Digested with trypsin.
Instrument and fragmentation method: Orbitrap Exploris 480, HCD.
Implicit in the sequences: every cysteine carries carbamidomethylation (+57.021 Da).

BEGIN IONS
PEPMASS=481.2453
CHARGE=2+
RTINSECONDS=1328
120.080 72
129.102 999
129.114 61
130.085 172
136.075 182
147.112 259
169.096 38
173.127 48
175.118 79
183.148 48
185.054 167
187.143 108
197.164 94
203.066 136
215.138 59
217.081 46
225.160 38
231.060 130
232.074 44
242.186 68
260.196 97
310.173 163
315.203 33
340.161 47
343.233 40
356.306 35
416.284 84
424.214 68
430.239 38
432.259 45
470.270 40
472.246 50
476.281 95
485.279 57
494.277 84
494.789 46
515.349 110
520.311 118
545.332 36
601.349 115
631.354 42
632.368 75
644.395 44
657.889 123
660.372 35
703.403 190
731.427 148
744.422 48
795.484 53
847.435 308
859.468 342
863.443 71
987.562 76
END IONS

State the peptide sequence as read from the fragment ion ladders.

In neutral form, the 2+ precursor at m/z 481.2453 has a mass of 960.476 Da.

The y-ion series, read from the C-terminus, with a start of 19.018 (water plus a proton):
y1 147.112: +128.094 = K
y2 260.196: +113.084 = L/I
y? 416.284: +156.088 = a mass that would fit R, or G + V
y? 515.349: +99.065 = V
y? 644.395: +129.046 = E
y? 731.427: +87.032 = S
Last y ion to whole peptide (MH+): 230.06 = tentatively D + D

Putting the steps together: [gap 230.06]SEV[gap 156.088]LK. This is not a full sequence. Leu and Ile weigh the same, so both are written L.

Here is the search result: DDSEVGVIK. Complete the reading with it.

DD accounts for the 230.06 gap (calc. 230.054).
GV accounts for the 156.088 gap (calc. 156.090).
Total: 960.476 Da calculated, 960.476 Da from the precursor.

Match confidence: very high, 99%
Assigned peaks: 129.102 = y(1)-H2O | 130.085 = y(1)-NH3 | 147.112 = y(1) | 203.066 = a(2) | 231.060 = b(2) | 242.186 = y(2)-H2O | 260.196 = y(2) | 416.284 = y(4) | 515.349 = y(5) | 644.395 = y(6) | 731.427 = y(7)